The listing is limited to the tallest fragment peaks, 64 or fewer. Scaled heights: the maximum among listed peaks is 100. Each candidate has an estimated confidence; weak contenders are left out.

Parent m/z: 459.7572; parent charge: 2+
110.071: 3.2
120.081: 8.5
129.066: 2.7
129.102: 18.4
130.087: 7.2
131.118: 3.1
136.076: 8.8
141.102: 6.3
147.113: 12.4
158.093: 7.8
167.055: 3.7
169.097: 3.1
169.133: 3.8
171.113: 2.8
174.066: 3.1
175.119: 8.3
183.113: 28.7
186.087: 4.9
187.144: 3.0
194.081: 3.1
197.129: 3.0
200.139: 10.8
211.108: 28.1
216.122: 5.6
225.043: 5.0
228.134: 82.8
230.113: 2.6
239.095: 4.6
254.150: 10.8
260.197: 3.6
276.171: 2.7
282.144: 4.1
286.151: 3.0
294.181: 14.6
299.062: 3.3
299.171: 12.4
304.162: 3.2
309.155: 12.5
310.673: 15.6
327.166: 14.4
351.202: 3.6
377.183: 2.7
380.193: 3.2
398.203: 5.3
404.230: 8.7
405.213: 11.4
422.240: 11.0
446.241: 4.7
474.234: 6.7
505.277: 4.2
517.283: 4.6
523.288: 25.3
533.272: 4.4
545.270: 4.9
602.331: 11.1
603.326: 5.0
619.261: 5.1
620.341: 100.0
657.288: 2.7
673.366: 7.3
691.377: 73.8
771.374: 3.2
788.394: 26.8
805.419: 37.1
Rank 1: LNAPTQFK
Confidence in the match: 99%
Competing matches: none
Modified residues: none; Molecular formula: C42H67N11O12; Explained intensity: 79%; Backbone bonds with an ion: 7 of 7
Peaks accounted for:
| m/z | ion |
|---|---|
| 120.08 | imm F |
| 129.10 | y1-H2O |
| 130.09 | y1-NH3 |
| 141.10 | internal-AP-CO |
| 147.11 | y1 |
| 158.09 | internal-NA-CO |
| 169.10 | internal-AP |
| 186.09 | internal-NA |
| 200.14 | a2 |
| 211.11 | b2-NH3 |
| 228.13 | b2 |
| 230.11 | internal-TQ |
| 276.17 | y2-H2O |
| 282.14 | b3-NH3 |
| 294.18 | y2 |
| 299.17 | b3 |
| 309.16 | internal-PTQ-H2O |
| 310.67 | y5++ |
| 327.17 | internal-PTQ |
| 377.18 | internal-TQF |
| 398.20 | internal-APTQ |
| 404.23 | y3-H2O |
| 405.21 | y3-NH3 |
| 422.24 | y3 |
| 474.23 | internal-PTQF |
| 505.28 | y4-H2O |
| 523.29 | y4 |
| 602.33 | y5-H2O |
| 620.34 | y5 |
| 673.37 | y6-H2O |
| 691.38 | y6 |
| 788.39 | y7-NH3 |
| 805.42 | y7 |

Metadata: The sample comes from Homo sapiens. The technique used to fragment the peptides was HCD.